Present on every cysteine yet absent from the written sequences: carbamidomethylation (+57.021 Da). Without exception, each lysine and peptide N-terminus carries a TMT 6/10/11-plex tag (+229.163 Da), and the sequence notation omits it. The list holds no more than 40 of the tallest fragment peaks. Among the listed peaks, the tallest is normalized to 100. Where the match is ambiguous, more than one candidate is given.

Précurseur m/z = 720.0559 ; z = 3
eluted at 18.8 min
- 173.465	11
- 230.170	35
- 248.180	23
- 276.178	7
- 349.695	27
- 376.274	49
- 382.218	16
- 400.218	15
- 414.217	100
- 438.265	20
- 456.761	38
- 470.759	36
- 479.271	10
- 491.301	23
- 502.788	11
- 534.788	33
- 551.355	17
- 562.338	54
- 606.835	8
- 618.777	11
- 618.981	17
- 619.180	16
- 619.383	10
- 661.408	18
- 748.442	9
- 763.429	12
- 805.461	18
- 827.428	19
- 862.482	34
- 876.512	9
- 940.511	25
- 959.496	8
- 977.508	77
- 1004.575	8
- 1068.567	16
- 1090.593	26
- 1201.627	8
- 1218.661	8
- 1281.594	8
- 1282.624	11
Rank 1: AHLM(+15.99)EIQIN(+0.98)GGSVADK
ID confidence: confident
Mass error: -2.2 ppm | Intensity explained: 75% | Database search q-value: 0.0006 | From protein: Large ribosomal subunit protein uL3 (CTHT_0004490, G0RXW1) | Position in protein: 177-192 | Measured neutral mass: 2157.146 Da
What each peak is: 230.170: cleaved tag | 276.178: b3++ | 349.695: b4++ | 376.274: y1+ | 414.217: b5++ | 438.265: b2+ | 470.759: b6++ | 491.301: y2+ | 534.788: b7++ | 562.338: y3+ | 661.408: y4+ | 748.442: y5+ | 763.429: b5-CH4SO+ | 805.461: y6+ | 827.428: b5+ | 862.482: y7+ | 876.512: b6-CH4SO+ | 940.511: b6+ | 959.496: y8-H2O+ | 977.508: y8+ | 1004.575: b7-CH4SO+ | 1068.567: b7+ | 1090.593: y9+ | 1201.627: y10-NH3+

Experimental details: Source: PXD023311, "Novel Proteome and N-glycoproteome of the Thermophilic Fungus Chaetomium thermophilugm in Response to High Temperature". The biological source of the sample is Thermochaetoides thermophila. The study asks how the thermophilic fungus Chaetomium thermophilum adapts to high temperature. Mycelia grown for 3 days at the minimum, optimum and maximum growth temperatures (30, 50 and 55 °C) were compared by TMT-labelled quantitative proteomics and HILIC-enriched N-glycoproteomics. Digest: trypsin. How were the spectra acquired? On Q Exactive Plus, using HCD.